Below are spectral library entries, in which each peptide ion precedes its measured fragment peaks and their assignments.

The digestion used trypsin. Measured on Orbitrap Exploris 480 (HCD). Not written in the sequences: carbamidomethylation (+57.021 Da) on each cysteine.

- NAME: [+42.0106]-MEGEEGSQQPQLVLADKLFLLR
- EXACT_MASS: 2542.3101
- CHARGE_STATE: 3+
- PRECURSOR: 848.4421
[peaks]
* 101.07 15 imm. Q
* 102.05 37 imm. E
* 104.05 9 imm. M
* 120.08 12 imm. F
* 129.10 12
* 130.05 8
* 136.08 6
* 146.06 21 a1
* 169.06 10 int(EG-H2O)
* 174.06 37 b1
* 175.12 13 y1
* 185.16 8 int(LV-CO)
* 187.07 29 int(EG)
* 201.12 6
* 213.16 10 int(LV)
* 215.14 8
* 216.10 7 int(SQ)
* 226.12 10 int(QP)
* 241.08 11 int(EE-H2O)
* 257.12 8 int(QQ)
* 259.09 10 int(EE)
* 270.11 10
* 273.12 6 int(GSQ)
* 288.12 7
* 298.10 27 int(EGE-H2O)
* 303.10 31 b2
* 316.11 32 int(EGE)
* 353.14 7
* 360.12 36 b3
* 384.15 6
* 401.18 9 int(GSQQ)
* 445.15 10 int(EGEE)
* 489.16 16 b4
* 530.22 6
* 544.85 6 y9^2
* 548.36 8
* 605.38 6
* 683.87 6
* 707.37 6
* 710.36 6
* 715.88 9
* 716.39 25
* 720.40 10
* 725.87 6
* 726.36 22
* 729.37 6
* 735.36 22
* 763.48 100 y13^2
* 768.89 6
* 769.39 7
* 770.43 6
* 774.40 5
* 782.90 10
* 783.39 9
* 784.40 6
* 789.54 8 y6
* 791.91 11
* 799.39 5
* 818.50 14 y14-H2O^2
* 819.00 34 y14-NH3^2
* 827.51 18 y14^2
* 831.43 9
* 834.45 6
* 839.44 14
* 839.93 13
* 842.44 8 prec-H2O^3
* 883.03 16 y15-NH3^2
* 891.54 16 y15^2
* 898.45 10
* 904.57 6 y7
* 935.04 21 y16^2
* 948.52 16
* 949.51 11
* 955.05 14 y17-NH3^2
* 956.47 6
* 963.56 65 y17^2
* 967.48 6
* 975.60 15 y8
* 981.49 9
* 999.51 5
* 1019.08 11 y18-H2O^2
* 1019.58 16 y18-NH3^2
* 1028.09 44 y18^2
* 1061.59 6
* 1068.55 7
* 1069.54 12
* 1088.68 26 y9
* 1092.60 8 y19^2
* 1094.57 8
* 1095.56 7
* 1112.59 15 y20-NH3^2
* 1121.12 20 y20^2
* 1139.58 7
* 1140.59 11
* 1185.63 7 y21^2
* 1187.75 18 y10
* 1268.64 9
* 1300.86 8
* 1431.76 12
* 1525.95 47 y13
Confidence: 99%